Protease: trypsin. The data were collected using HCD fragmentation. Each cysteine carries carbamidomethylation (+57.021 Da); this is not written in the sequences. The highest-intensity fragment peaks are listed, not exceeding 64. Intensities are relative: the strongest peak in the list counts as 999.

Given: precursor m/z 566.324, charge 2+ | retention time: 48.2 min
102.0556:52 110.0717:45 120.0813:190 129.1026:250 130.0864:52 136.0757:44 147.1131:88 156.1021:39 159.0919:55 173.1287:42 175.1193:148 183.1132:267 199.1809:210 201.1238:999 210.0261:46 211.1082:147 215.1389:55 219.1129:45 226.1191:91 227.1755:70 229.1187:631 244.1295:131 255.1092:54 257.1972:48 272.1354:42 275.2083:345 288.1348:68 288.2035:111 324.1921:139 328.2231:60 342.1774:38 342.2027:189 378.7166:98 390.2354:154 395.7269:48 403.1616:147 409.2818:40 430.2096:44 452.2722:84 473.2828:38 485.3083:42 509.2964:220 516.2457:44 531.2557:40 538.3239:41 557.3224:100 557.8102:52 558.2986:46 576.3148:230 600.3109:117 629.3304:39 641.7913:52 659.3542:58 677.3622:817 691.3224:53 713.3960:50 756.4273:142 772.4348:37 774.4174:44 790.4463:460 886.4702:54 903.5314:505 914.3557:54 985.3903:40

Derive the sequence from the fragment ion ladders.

Precursor: m/z 566.324; charge: 2+; neutral mass: 1130.633 Da.

Stepping through the y ions from the C-terminus, beginning from water plus a proton (19.018):
y1 147.1131: +128.0953 = K
y2 275.2083: +128.0952 = K
y3 390.2354: +115.0271 = D
y4 576.3148: +186.0794 = W
y5 677.3622: +101.0474 = T
y6 790.4463: +113.0841 = L/I
y7 903.5314: +113.0851 = L/I
How far from the last y ion to MH+? 228.11 = a gap that could be D + L/I, or E + V, or M + P

b series, N-terminal residue first, counted from a proton (1.007):
b2 229.1187: +228.1114 = a gap that could be D + L/I, or E + V, or M + P
b3 342.2027: +113.0840 = L/I

Together the steps give [228.1114]LLTWDKK, with each open stretch written as its mass. L = Leu or Ile.

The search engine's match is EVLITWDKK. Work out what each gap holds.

- EV: calculated 228.111, observed 228.1114
Its calculated mass is 1130.634 Da, and the precursor gives 1130.633.

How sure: 99%
Peaks accounted for: 102.06 a1, 129.10 y1-H2O, 130.09 y1-NH3, 147.11 y1, 159.09 immonium W, 199.18 int. LI-CO, 201.12 a2, 211.11 b2-H2O, 215.14 int. IT, 227.18 int. LI, 229.12 b2, 244.13 int. DK, 257.20 y2-H2O, 275.21 y2, 288.13 int. TW, 324.19 b3-H2O, 328.22 int. LIT, 342.20 b3, 390.24 y3, 395.73 y6 2+, 403.16 int. TWD, 430.21 int. WDK, 452.27 y7 2+, 516.25 int. ITWD, 531.26 int. TWDK, 538.32 b5-H2O, 557.32 p-H2O 2+, 557.81 p-NH3 2+, 558.30 y4-H2O, 576.31 y4, 659.35 y5-H2O, 677.36 y5, 772.43 y6-H2O, 790.45 y6, 903.53 y7